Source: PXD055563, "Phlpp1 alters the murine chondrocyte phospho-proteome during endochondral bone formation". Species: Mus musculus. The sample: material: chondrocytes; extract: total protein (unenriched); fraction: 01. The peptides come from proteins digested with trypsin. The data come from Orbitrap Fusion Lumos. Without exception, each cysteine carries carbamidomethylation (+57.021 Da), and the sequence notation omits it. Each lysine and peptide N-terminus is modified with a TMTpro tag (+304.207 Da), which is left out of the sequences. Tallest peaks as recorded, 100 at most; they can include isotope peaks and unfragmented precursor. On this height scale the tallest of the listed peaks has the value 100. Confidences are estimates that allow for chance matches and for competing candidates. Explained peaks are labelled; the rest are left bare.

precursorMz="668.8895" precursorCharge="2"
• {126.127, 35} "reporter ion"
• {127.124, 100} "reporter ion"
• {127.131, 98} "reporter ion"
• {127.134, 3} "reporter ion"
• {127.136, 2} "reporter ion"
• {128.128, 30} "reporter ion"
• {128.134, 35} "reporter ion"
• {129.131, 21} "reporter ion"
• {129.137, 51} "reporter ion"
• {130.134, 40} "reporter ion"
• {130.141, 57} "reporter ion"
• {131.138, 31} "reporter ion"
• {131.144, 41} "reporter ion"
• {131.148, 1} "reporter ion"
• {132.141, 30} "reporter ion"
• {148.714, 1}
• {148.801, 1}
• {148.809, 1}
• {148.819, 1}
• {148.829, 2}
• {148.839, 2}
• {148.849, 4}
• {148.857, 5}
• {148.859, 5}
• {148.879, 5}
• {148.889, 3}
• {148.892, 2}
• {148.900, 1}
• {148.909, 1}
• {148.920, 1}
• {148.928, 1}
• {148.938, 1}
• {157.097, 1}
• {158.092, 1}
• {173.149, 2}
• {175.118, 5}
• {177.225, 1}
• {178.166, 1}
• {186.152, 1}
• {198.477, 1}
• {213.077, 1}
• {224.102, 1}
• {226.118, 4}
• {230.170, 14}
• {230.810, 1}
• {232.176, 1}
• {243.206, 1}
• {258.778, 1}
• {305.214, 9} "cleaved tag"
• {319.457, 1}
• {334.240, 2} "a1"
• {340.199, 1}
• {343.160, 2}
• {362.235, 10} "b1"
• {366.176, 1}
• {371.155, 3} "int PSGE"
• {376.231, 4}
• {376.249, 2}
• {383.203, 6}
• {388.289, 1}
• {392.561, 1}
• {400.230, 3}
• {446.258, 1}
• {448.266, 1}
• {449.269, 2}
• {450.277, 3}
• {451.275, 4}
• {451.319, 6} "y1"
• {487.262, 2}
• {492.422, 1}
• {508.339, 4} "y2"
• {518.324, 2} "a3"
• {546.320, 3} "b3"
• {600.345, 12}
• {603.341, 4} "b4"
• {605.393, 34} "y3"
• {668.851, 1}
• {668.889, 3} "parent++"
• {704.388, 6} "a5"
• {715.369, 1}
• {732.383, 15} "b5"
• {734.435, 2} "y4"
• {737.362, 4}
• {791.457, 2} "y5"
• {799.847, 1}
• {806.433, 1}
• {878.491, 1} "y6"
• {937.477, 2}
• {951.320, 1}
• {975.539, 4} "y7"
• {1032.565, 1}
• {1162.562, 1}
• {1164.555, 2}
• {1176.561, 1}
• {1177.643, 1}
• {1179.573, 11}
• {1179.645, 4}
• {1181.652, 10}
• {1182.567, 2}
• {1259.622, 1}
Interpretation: GPSGEPGK 99%
Calculated monoisotopic mass: 1335.7644 Da
Explained intensity: 80%
Bonds covered: 7 of 7
Measured neutral mass: 1335.764 Da